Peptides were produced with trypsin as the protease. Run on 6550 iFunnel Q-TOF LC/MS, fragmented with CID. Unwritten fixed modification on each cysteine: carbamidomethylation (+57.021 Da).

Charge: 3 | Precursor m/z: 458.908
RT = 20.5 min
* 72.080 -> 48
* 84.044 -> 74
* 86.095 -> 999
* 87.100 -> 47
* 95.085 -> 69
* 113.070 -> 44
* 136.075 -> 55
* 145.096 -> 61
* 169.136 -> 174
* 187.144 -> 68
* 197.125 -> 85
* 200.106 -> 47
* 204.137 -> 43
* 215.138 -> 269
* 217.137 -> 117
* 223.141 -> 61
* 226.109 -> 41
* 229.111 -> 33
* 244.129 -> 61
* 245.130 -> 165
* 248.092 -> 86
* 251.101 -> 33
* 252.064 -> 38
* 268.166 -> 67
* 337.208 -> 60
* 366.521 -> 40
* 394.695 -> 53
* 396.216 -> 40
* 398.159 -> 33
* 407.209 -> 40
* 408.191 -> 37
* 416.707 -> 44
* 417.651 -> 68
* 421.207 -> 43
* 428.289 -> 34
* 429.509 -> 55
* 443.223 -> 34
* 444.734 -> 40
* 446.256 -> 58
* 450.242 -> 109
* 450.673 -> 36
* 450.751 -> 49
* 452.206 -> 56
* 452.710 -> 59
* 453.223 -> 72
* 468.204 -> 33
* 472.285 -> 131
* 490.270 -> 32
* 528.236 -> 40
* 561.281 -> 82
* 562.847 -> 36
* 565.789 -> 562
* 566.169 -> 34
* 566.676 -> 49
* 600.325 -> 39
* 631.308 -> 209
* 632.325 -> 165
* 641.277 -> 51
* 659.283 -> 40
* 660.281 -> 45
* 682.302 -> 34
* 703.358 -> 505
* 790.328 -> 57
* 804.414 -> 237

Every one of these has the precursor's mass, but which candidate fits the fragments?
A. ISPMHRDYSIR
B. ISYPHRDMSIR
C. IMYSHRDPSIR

The answer is C.

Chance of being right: 90%
Fragment annotation: 86.095: immonium L/I, 87.100: immonium L/I M+1, 136.075: immonium Y, 217.137: a2, 245.130: b2, 394.695: b6 2+, 408.191: b3, 421.207: y10 3+, 452.206: b7 2+, 452.710: b7 2+ M+1, 453.223: parent-NH3 3+, 472.285: y4, 565.789: y9 2+, 631.308: y10 2+